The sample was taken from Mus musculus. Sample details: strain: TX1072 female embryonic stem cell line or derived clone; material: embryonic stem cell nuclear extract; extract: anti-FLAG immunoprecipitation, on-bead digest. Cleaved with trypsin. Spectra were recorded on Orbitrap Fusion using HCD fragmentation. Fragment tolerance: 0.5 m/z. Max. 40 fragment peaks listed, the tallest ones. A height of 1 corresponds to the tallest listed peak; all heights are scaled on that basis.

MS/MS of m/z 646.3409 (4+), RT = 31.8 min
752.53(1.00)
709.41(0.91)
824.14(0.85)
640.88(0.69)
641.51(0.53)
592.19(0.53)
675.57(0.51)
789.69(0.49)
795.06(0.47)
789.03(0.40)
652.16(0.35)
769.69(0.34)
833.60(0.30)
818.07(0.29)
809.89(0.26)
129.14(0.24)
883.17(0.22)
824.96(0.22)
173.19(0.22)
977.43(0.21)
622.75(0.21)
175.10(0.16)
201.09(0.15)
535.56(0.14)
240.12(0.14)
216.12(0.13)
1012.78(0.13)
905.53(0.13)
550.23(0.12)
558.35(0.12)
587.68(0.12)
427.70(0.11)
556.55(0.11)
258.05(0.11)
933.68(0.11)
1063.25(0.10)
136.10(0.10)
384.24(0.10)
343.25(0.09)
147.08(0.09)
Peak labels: 175.10 [y1 +R] | 640.88 [y11^2+] | 427.70 [y11^3+] | 769.69 [y13^2+ +KE] | 833.60 [y14^2+ +Q] | 883.17 [y15^2+ +V] | 933.68 [y16^2+ +T] | 622.75 [y16^3+] | 977.43 [y17^2+ +S] | 1012.78 [y18^2+ +A] | 675.57 [y18^3+] | 1063.25 [y19^2+ +T] | 709.41 [y19^3+] | 795.06 [y21^3+ +QE] | 824.14 [y22^3+ +S] | 201.09 [b2 +LS] | 587.68 [b11^2+] | 173.19 [a2] | 384.24 [y6^2+ or y3-NH3] | 652.16 [b12^2+ or y17^3+]
Candidate: LSQETASTVQKEPLSSEIPRPER
Probability correct: 0.99
Precursor error: -0.1 ppm; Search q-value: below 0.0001; Organism: Mus musculus; Order not shown by the fragments: Q3-E4, P13-E22